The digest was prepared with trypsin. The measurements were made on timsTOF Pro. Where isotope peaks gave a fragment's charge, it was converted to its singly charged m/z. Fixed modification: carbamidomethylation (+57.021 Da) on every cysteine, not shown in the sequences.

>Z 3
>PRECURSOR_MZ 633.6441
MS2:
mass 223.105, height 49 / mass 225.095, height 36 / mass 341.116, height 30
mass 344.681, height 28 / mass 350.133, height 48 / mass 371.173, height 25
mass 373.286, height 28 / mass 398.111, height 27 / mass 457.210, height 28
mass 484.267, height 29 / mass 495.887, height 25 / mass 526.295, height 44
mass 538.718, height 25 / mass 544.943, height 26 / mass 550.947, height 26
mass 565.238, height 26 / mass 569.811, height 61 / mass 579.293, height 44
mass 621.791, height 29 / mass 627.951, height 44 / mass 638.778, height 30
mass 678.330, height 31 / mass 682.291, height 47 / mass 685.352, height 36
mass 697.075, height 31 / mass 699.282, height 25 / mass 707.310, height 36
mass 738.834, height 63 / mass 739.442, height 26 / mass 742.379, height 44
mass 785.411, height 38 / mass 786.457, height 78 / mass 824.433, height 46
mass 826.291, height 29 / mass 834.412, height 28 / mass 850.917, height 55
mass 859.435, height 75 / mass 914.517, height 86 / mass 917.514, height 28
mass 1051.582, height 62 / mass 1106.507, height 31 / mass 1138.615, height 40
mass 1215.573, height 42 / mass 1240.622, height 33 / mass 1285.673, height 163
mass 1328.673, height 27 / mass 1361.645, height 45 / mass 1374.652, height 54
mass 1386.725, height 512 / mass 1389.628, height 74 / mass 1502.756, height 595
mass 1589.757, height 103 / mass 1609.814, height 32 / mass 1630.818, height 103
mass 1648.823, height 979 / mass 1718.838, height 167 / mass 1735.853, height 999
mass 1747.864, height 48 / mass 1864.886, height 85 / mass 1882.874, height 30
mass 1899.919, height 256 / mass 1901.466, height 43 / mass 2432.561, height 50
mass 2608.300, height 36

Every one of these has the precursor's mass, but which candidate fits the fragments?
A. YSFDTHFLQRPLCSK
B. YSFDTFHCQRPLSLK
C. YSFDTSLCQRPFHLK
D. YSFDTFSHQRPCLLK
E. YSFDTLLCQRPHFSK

Result: D, YSFDTFSHQRPCLLK. Compare the matched b and y ions: 4 for A, 6 for B, 4 for C, 11 for D and 4 for E.

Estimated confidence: 0.99
Peak assignments: 1735.85 = y14, 1648.82 = y13, 1386.73 = y11, 1718.84 = y14-NH3, 1285.67 = y10, 1630.82 = y13-H2O, 914.52 = y7, 786.46 = y6, 859.44 = y14-H2O²⁺, 1051.58 = y8, 569.81 = y9²⁺, 223.11 = a2, 350.13 = internal SFD, 742.38 = y12-H2O²⁺, 526.30 = y8²⁺, 579.29 = y14³⁺, 1138.62 = y9, 685.35 = y11-NH3²⁺, 373.29 = y3, 371.17 = internal PCL